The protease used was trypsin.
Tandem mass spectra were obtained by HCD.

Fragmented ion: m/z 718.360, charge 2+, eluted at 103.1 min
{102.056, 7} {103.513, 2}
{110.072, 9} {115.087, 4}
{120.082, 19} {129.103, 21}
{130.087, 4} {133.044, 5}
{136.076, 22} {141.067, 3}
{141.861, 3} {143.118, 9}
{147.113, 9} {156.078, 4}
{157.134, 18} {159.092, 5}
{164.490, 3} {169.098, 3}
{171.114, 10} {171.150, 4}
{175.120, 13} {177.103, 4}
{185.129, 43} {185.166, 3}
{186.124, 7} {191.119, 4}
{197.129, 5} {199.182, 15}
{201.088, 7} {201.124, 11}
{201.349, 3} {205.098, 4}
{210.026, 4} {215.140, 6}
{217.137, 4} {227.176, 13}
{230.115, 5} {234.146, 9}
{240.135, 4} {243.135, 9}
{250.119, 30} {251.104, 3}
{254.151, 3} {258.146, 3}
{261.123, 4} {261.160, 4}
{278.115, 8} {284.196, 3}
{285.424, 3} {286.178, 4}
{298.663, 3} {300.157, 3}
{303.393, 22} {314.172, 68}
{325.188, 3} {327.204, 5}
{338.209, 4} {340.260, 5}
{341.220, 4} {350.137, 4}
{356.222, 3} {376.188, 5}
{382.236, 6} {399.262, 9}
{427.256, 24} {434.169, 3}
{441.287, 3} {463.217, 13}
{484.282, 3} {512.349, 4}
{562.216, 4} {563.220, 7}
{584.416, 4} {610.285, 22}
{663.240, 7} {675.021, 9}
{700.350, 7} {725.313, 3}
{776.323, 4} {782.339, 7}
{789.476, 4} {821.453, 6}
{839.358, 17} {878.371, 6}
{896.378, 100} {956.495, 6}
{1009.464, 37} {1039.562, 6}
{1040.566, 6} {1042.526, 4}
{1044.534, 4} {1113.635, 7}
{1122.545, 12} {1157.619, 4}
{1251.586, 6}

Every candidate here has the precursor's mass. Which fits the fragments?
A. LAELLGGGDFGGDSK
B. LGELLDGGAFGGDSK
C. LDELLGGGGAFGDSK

The answer is A. The b and y ion matches total 14 for A, 6 for B and 2 for C.

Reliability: very strong
Explained peaks: [(102.056, "imm. E"), (120.082, "imm. F"), (129.103, "y1-H2O"), (130.087, "y1-NH3"), (143.118, "LG-CO internal"), (147.113, "y1"), (157.134, "a2"), (171.114, "LG internal"), (177.103, "FG-CO internal"), (185.129, "b2"), (199.182, "LL-CO internal"), (201.088, "AE internal"), (205.098, "FG internal"), (215.140, "EL-CO internal"), (227.176, "LL internal"), (234.146, "y2"), (243.135, "EL internal"), (284.196, "LLG internal"), (286.178, "a3"), (314.172, "b3"), (338.209, "ELL-H2O internal"), (341.220, "LLGG internal"), (356.222, "ELL internal"), (399.262, "a4"), (427.256, "b4"), (463.217, "y5"), (610.285, "y6"), (725.313, "y7"), (782.339, "y8"), (839.358, "y9"), (878.371, "y10-H2O"), (896.378, "y10"), (1009.464, "y11"), (1122.545, "y12"), (1251.586, "y13")]